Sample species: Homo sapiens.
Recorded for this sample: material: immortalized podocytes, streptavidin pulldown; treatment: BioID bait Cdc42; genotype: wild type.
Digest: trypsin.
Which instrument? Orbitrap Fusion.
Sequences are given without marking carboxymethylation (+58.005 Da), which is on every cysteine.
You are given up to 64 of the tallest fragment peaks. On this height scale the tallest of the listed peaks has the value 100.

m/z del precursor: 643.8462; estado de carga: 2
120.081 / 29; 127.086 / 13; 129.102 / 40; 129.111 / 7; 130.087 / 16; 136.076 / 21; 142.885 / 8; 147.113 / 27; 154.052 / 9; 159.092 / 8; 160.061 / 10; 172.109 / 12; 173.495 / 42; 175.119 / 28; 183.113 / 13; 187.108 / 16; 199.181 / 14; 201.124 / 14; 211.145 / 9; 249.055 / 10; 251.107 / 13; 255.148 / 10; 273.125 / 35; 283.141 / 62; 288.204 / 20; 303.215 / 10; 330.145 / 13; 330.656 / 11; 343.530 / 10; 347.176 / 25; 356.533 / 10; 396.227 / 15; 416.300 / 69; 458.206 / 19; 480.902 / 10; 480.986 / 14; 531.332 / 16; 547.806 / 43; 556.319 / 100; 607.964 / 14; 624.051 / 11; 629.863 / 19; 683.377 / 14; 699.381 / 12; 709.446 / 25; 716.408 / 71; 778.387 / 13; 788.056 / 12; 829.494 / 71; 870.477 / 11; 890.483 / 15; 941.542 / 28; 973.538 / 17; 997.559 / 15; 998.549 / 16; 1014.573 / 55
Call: (+27.99)-FPGQLNADLRK
Conf.: 80%
Precursor neutral mass: 1285.678 Da
What each peak is: {"y10^2": 556.319, "y7": 829.494, "y6": 716.408, "y3": 416.300, "int(PGQ)": 283.141, "y9": 1014.573, "y10-NH3^2": 547.806, "y1-H2O": 129.102, "b2": 273.125, "immonium F": 120.081, "y1": 147.113, "b4": 458.206, "y4": 531.332, "y1-NH3": 130.087, "y9-NH3": 997.559, "int(PGQL)": 396.227, "b3": 330.145, "y6-NH3": 699.381, "y2": 303.215}